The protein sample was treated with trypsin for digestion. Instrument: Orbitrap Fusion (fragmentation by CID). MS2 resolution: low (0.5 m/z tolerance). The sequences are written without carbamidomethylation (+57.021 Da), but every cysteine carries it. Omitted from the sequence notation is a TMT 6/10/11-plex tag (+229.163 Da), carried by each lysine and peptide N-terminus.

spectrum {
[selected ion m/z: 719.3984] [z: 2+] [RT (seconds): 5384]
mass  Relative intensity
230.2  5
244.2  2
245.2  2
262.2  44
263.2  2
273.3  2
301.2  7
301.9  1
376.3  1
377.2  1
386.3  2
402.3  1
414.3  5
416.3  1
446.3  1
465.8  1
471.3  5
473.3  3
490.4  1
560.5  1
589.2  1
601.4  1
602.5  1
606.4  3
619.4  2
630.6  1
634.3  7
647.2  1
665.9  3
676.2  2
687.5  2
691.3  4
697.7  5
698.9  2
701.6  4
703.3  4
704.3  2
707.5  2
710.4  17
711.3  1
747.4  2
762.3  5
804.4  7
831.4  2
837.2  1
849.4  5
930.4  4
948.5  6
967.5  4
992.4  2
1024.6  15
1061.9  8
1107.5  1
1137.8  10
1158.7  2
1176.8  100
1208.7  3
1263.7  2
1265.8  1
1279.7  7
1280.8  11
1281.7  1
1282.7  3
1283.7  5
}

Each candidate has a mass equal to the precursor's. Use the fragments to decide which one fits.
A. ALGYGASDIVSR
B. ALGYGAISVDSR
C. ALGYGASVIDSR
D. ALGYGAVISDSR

The answer is C.

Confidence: 0.99
Fragment assignments: 262.2 -> y2 | 273.3 -> a1 | 301.2 -> b1 | 414.3 -> b2 | 471.3 -> b3 | 473.3 -> y4-NH3 | 606.4 -> a4 | 634.3 -> b4 | 676.2 -> y6 | 691.3 -> b5 | 710.4 -> parent-H2O++ | 747.4 -> y7 | 762.3 -> b6 | 804.4 -> y8 | 831.4 -> b7-H2O | 849.4 -> b7 | 930.4 -> b8-H2O | 948.5 -> b8 | 967.5 -> y9 | 1024.6 -> y10 | 1176.8 -> b10